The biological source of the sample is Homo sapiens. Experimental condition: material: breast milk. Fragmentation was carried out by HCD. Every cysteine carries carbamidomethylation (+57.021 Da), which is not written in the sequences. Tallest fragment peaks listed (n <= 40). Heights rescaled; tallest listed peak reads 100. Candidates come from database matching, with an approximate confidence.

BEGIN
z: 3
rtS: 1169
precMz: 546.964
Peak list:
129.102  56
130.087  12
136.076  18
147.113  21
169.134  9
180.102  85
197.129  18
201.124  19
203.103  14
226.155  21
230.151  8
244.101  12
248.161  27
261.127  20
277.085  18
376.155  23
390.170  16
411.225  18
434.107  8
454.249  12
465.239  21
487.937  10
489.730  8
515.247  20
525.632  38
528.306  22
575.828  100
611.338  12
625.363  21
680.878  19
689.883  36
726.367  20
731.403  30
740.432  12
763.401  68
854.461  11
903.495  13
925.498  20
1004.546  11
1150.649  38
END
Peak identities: 129.102: y1-H2O, 130.087: y1-NH3, 136.076: imm Y, 147.113: y1, 197.129: b2-CH4SO, 201.124: int TV, 226.155: int PK, 230.151: y2-H2O, 248.161: y2, 261.127: b2, 277.085: int M(ox)E, 376.155: int M(ox)EV, 390.170: b3, 411.225: y3, 454.249: y8-H2O²⁺, 525.632: precursor-CH4SO³⁺, 575.828: y10²⁺, 611.338: y5, 625.363: y11²⁺, 680.878: y12-H2O²⁺, 689.883: y12²⁺, 726.367: y6, 731.403: y13-CH4SO²⁺, 763.401: y13²⁺, 854.461: y7, 925.498: y8, 1150.649: y10
Call: IM(ox)EVPKAKDTVYTK (99%)
Modified residues: oxidation on M2
Chemical formula: C73H123N17O23S
Theoretical neutral mass: 1637.8698 Da
Backbone bonds with an ion: 11 of 13
Source protein: Beta-casein (CSN2, P05814)
Species: Homo sapiens
Order taken from the database: P5-K6, T10-V11